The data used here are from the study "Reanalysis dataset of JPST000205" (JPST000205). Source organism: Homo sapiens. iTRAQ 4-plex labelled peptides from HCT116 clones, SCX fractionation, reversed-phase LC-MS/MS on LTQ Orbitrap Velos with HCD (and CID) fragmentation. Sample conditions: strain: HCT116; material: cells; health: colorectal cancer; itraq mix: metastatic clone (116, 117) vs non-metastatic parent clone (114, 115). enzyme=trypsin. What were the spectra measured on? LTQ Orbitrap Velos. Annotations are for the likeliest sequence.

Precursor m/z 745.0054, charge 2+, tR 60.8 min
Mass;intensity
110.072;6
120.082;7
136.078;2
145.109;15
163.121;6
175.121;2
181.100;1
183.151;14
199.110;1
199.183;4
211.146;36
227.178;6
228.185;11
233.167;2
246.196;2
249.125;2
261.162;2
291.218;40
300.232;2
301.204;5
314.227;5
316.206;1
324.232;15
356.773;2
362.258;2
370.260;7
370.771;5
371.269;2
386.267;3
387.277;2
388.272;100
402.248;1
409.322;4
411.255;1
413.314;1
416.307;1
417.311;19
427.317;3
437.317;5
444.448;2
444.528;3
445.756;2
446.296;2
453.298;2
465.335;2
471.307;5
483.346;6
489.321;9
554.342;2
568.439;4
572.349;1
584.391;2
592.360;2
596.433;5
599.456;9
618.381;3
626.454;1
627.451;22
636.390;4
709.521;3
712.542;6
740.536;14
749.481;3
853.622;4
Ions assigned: 120.082 imm F; 145.109 whole tag; 181.100 internal TP-H2O; 183.151 internal PL-CO; 199.110 internal TP; 199.183 internal LI-CO; 211.146 internal PL; 227.178 internal LI; 233.167 internal IF-CO; 249.125 internal FT; 261.162 internal IF; 291.218 y1; 324.232 internal PLI; 362.258 b4-NH3++; 370.260 y2-H2O; 370.771 b4++; 388.272 y2; 417.311 b1; 427.317 b5++; 437.317 internal PLII; 471.307 y3-H2O; 489.321 y3; 584.391 internal PLIIF; 599.456 a3; 618.381 y4-H2O; 627.451 b3; 636.390 y4; 712.542 a4; 740.536 b4; 749.481 y5; 853.622 b5
Best match: (itraq4)-K(itraq4)PLIIFTPK(itraq4) [90%]
Mods: an iTRAQ 4-plex tag on the N-terminus, an iTRAQ 4-plex tag on K1 and an iTRAQ 4-plex tag on K9 | Elemental formula: C65[13C]9H125N14[15N]3O14 | Precursor error: +10.6 ppm | Matched intensity: 80% | Bond coverage: 7 of 8 | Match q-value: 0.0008 | Observed mass: 1487.996 Da